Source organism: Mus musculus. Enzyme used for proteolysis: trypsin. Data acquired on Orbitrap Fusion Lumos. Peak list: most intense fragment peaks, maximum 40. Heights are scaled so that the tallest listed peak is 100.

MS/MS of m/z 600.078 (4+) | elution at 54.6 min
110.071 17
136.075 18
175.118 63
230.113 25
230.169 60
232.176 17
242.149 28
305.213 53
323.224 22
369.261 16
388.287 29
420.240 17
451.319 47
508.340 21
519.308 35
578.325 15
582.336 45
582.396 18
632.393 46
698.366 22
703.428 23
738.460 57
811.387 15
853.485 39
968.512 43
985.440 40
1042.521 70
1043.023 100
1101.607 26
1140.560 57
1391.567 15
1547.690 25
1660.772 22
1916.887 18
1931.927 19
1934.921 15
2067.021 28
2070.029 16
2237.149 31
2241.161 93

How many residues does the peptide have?
It has 12 residues.

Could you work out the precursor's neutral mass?
In daltons, 2396.283, from (m/z − 1.00728) × 4.

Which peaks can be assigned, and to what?
136.075 immonium Y
175.118 y1
305.213 tag ion
369.261 b1(2+)
738.460 y3
853.485 y4
968.512 y5
1140.560 y7
1547.690 y10
1660.772 y11

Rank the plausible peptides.
1. [+304.2071]-K[+304.2071]IYEDGDDDMK[+304.2071]R, probability 99%

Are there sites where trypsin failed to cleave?
2, namely after K1 and K11.